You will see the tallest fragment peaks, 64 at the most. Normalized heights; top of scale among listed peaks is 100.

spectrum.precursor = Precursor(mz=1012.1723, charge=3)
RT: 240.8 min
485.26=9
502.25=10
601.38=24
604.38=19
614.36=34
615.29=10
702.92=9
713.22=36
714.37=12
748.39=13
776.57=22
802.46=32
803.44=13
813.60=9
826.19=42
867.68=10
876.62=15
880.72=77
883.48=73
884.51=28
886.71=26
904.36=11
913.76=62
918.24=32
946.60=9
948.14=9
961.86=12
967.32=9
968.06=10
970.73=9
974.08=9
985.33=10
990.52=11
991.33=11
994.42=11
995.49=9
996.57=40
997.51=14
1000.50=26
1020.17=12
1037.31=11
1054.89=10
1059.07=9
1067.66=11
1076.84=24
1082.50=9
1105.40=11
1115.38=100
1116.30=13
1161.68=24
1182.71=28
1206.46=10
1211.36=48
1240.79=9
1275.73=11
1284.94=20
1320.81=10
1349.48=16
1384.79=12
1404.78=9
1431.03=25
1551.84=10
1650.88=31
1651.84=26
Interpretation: [TMT6plex]-VFQPTPC[Carbamidomethyl]SEEFVTTN[Deamidated]ALGLVEFYR
Chance of being right: 98%
Formula: C136[13C]4H209N30[15N]O42S; Theoretical neutral mass: 3033.4997 Da; Precursor error: -1.5 ppm; Intensity explained: 60%; Bond coverage: 17 of 23; Source protein: Bile acid-CoA:amino acid N-acyltransferase (Baat, Q63276); Location: 274-297; Organism: Rattus norvegicus; Precursor neutral mass: 3033.495 Da; Order taken from the database: V1-Q3, P4-T5, P6-E9
Peak identities:
mz,ion
485.26,y3
604.38,b3
614.36,y4
615.29,y4 M+1
713.22,y5
714.37,y5 M+1
802.46,b5
803.44,b5 M+1
826.19,b12++
867.68,b13-H2O++
876.62,b13++
880.72,y15++
883.48,y7
884.51,y7 M+1
918.24,b14-H2O++
996.57,y8
997.51,y8 M+1
1020.17,b16++
1067.66,y9
1076.84,b17++
1105.40,b18++
1161.68,b19++
1182.71,y10
1211.36,b20++
1275.73,b9 or b21++
1349.48,b22++
1384.79,y12
1404.78,b10
1431.03,b23++
1551.84,b11
1650.88,b12
1651.84,b12 M+1

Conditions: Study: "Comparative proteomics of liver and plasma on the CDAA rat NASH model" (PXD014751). The sample analysed here came from Rattus norvegicus. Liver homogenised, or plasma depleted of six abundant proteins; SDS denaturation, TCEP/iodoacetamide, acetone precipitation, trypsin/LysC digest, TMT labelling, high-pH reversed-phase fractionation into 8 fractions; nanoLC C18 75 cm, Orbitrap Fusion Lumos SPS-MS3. The sample: strain: Han Wistar (RjHan:WI); time: 12 weeks on diet; diet: CDAA and CSAA animals mixed in one TMT plex. Proteins were cut into peptides with trypsin. Setup: Orbitrap Fusion Lumos, CID. Expect fragment mass errors of up to 0.5 m/z.